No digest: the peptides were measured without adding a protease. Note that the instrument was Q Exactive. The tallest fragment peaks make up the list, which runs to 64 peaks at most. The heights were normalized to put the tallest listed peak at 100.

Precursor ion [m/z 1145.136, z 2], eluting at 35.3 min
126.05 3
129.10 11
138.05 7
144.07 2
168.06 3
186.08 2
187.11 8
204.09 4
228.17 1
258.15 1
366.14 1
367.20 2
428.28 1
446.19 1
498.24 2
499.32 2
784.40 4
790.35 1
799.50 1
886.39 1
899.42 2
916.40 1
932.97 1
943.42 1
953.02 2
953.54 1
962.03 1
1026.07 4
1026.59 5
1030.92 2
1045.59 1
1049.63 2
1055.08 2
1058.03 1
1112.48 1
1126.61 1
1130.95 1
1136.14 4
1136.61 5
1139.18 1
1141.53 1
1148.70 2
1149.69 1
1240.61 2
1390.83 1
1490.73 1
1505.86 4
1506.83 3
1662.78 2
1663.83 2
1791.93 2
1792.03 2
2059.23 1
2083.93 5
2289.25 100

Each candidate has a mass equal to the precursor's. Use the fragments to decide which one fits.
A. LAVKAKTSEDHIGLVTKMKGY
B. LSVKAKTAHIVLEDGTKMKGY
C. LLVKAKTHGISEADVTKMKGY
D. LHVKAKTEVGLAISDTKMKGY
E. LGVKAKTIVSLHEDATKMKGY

Which one? B, LSVKAKTAHIVLEDGTKMKGY. The number of matched b and y ions is 6 for A, 16 for B, 7 for C, 5 for D and 6 for E.

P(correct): 99%
Peak annotations:
y3 367.20
b4 428.28
y4 498.24
b5 499.32
y7 784.40
b8 799.50
y8 899.42
b18-H2O 2+ 953.02
b18-NH3 2+ 953.54
b18 2+ 962.03
b19 2+ 1026.07
b20-H2O 2+ 1045.59
b10 1049.63
p-H2O 2+ 1136.14
p-NH3 2+ 1136.61
y10 1141.53
b11 1148.70
y11 1240.61
b13 1390.83
y13 1490.73
b14 1505.86
b17 1792.03
p 2289.25